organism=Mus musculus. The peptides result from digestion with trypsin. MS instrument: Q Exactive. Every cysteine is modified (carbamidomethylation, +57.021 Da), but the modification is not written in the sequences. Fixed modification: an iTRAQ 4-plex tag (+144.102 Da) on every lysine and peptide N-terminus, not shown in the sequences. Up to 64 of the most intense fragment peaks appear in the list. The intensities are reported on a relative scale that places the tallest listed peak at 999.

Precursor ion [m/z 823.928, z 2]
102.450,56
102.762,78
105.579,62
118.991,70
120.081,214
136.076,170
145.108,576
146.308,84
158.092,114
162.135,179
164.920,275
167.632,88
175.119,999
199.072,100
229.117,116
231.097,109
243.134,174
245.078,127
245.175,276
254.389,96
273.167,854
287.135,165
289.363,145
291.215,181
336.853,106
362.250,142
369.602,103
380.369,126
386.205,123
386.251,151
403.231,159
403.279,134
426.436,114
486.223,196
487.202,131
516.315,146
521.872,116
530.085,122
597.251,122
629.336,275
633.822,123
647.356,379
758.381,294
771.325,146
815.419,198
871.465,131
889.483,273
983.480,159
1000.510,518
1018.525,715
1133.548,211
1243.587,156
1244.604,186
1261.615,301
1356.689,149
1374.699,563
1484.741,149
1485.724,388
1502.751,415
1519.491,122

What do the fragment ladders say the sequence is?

Given a precursor m/z of 823.928 and a charge of 2+, the neutral mass equals 1645.841 Da.

Starting from water plus a proton (19.018), the y series reads from the C-terminus:
y1 175.119: +156.101 = R
y3 403.231: +228.112 = possibly D + L/I, or E + V, or M + P
y4 516.315: +113.084 = L/I
y5 647.356: +131.041 = M
y7 889.483: +242.127 = possibly E + L/I
y8 1018.525: +129.042 = E
y9 1133.548: +115.023 = D
y10 1261.615: +128.067 = Q
y11 1374.699: +113.084 = L/I
From the end of the y ladder to the whole peptide (MH+): 272.15 = Q with the terminal +144.10

In the b series, reading runs from the N-terminus and begins at a proton (1.007):
b1 273.167: +272.160 = Q with the terminal +144.10
b2 386.251: +113.084 = L/I
b4 629.336: +243.085 = possibly D + Q, or E + N, or G + W
b5 758.381: +129.045 = E
b6 871.465: +113.084 = L/I
b7 1000.510: +129.045 = E

The steps fix QLQDELEML[gap 228.112]R, where a mass stands for residues that they leave open. I and L are not distinguished.

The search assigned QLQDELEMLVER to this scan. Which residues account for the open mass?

228.112 = VE (calculated 228.111)
Whole peptide: calculated 1645.847 Da, measured 1645.841.

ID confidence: secure
Peak identities: 175.119: y1, 403.231: y3, 516.315: y4, 647.356: y5, 889.483: y7, 1018.525: y8, 1133.548: y9, 1261.615: y10, 1374.699: y11, 273.167: b1, 386.251: b2, 629.336: b4, 758.381: b5, 871.465: b6, 1000.510: b7, 158.092: y1-NH3, 287.135: y2-NH3, 386.205: y3-NH3, 1356.689: y11-H2O, 983.480: b7-NH3, 245.175: a1, 815.419: parent-NH3++, 229.117: int VE, 243.134: int EL, 245.078: int DE, 486.223: int LQDE, 487.202: int DELE, 145.108: intact tag